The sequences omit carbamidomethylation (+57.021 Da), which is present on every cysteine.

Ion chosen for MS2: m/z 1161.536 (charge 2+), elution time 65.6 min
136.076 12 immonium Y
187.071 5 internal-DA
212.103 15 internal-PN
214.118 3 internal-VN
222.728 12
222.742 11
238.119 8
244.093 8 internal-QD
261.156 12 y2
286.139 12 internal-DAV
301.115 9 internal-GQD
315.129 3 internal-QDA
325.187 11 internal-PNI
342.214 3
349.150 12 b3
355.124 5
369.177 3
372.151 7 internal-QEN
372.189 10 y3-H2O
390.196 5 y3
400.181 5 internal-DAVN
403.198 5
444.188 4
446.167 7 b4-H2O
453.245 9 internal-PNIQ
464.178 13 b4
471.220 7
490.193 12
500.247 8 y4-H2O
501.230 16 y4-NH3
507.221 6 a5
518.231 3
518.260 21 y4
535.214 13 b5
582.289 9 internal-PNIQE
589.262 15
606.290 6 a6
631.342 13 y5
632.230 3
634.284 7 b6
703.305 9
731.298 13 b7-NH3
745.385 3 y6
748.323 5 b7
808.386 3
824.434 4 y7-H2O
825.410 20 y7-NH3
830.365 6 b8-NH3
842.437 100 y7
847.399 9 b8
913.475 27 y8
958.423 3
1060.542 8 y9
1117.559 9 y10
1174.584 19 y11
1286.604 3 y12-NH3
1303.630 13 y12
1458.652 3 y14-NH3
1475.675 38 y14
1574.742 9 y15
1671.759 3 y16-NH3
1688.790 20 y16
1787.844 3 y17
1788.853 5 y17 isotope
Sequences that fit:
1) YGQDAVNVGDEGGFAPNIQENK [high, 99%]
Calculated monoisotopic mass: 2321.0560 Da
Explained intensity: 85%
Cleavages seen: 17 of 21
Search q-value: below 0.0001
Protein match: phosphopyruvate hydratase (KK1_010181, A0A151TV65)
Protein's organism: Cajanus cajan
Measured neutral mass: 2321.057 Da
Residues the ladder does not order: Y1-Q3, G9-D10, N21-K22

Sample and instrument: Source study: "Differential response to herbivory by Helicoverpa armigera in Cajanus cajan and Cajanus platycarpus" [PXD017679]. The biological source of the sample is Cajanus cajan. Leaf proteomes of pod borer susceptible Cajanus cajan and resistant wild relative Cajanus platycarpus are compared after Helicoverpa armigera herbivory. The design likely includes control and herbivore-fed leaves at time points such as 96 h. Proteolysis was carried out with trypsin. Acquisition instrument: Q Exactive HF.